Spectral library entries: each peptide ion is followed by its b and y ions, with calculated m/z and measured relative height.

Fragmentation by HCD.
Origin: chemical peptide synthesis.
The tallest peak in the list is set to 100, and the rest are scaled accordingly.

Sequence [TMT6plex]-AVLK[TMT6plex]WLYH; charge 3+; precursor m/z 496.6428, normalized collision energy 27
156.077	57 y1
319.140	19 y2
432.224	2 y3
435.812	14 b4^2
513.360	1 b3
528.852	23 b5^2
585.394	71 b6^2
666.926	100 b7^2

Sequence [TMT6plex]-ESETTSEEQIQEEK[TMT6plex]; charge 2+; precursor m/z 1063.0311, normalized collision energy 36
359.213	55 b1
376.276	100 y1
446.245	25 b2
505.318	60 y2
575.287	50 b3
634.361	45 y3
676.335	31 b4
762.419	63 y4
777.383	22 b5
864.415	16 b6
875.504	26 y5
993.457	24 b7
1003.562	15 y6
1122.500	30 b8
1132.605	9 y7
1250.559	22 b9
1261.647	7 y8
1363.643	11 b10

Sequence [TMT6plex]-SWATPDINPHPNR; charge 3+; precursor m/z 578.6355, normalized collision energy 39
175.119	20 y1
262.140	20 y4^2
310.667	14 y5^2
317.202	21 b1
367.688	2 y6^2
386.215	100 y3
503.282	35 b2
523.274	18 y4
530.270	2 y9^2
574.319	68 b3
620.326	84 y5
675.366	66 b4
734.369	21 y6
847.453	7 y7
887.446	58 b6
962.480	4 y8
1000.530	7 b7
1059.533	7 y9
1114.573	4 b8

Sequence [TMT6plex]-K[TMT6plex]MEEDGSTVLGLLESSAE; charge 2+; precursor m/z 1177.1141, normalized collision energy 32
148.060	6 y1
219.098	12 y2
306.130	5 y3
393.162	8 y4
522.204	5 y5
587.428	12 b1
635.288	6 y6
718.379	50 b9^2
774.921	34 b10^2
803.432	100 b11^2
805.394	2 y8
847.511	9 b3
859.974	32 b12^2
916.516	9 b13^2
918.478	3 y9
976.554	4 b4
981.037	5 b14^2
1091.581	18 b5
1148.602	2 b6
1235.634	5 b7
1336.682	6 b8
1435.750	9 b9
1548.834	4 b10
1605.856	2 b11

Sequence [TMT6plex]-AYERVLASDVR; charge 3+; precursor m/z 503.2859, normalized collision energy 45
175.119	41 y1
274.187	100 y2
301.207	11 b1
375.211	9 b4^2
424.745	2 b5^2
464.271	11 b2
476.246	2 y4
481.287	3 b6^2
516.806	2 b7^2
547.283	5 y5
560.322	2 b8^2
593.313	7 b3
617.835	9 b9^2
660.367	4 y6
759.436	2 y7

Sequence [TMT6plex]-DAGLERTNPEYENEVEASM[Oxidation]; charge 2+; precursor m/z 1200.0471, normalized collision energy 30
166.053	9 y1
253.085	20 y2
324.122	5 y3
345.197	32 b1
416.234	6 b2
586.340	4 b4
656.838	13 b10^2
715.382	9 b5
738.370	7 b11^2
802.891	11 b12^2
859.913	12 b13^2
924.434	66 b14^2
973.968	45 b15^2
1038.490	100 b16^2
1074.008	61 b17^2
1086.574	15 b8
1117.524	38 b18^2
1312.669	9 b10
1475.733	4 b11
1847.861	4 b14

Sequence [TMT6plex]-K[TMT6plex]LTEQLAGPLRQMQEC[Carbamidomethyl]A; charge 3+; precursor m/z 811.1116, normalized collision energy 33
250.086	32 y2
294.218	7 b1^2
350.760	8 b2^2
379.128	5 y3
401.284	17 b3^2
465.805	53 b4^2
529.834	100 b5^2
566.766	6 y9^2
586.376	87 b6^2
621.895	65 b7^2
650.405	45 b8^2
755.474	7 b10^2
833.524	12 b11^2
897.554	10 b12^2
922.387	4 y7
930.602	8 b4
963.074	11 b13^2
1027.103	22 b14^2
1058.661	10 b5
1091.625	31 b15^2
1132.524	17 y9
1189.545	40 y10
1242.782	7 b7
1260.582	33 y11
1373.666	8 y12

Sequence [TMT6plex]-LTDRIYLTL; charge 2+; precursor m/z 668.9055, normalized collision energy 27
132.102	4 y1
233.150	44 y2
343.254	29 b1
346.234	6 y3
358.219	15 b4^2
414.761	12 b5^2
444.302	5 b2
496.292	12 b6^2
552.834	57 b7^2
559.329	66 b3
603.358	100 b8^2
715.430	4 b4
778.482	39 y6
994.557	11 y8
1104.661	6 b7

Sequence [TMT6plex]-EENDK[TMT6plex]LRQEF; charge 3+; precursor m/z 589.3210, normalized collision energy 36
166.086	21 y1
359.213	18 b1
423.187	3 y3
488.255	18 b2
525.319	100 y6^2
537.795	90 b5^2
579.289	8 y4
582.832	5 y7^2
594.337	56 b6^2
602.298	12 b3
639.854	21 y8^2
672.388	14 b7^2
692.373	10 y5
704.375	31 y9^2
717.325	92 b4

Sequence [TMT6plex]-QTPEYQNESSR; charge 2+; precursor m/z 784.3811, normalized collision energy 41
175.119	42 y1
262.151	9 y2
349.183	36 y3
358.229	100 b1
459.276	58 b2
478.226	9 y4
556.329	2 b3
592.269	12 y5
685.372	55 b4
720.327	10 y6
848.435	18 b5
883.390	37 y7
976.494	13 b6
1012.433	9 y8
1090.537	6 b7
1109.486	63 y9
1210.533	17 y10
1219.579	3 b8
1393.643	11 b10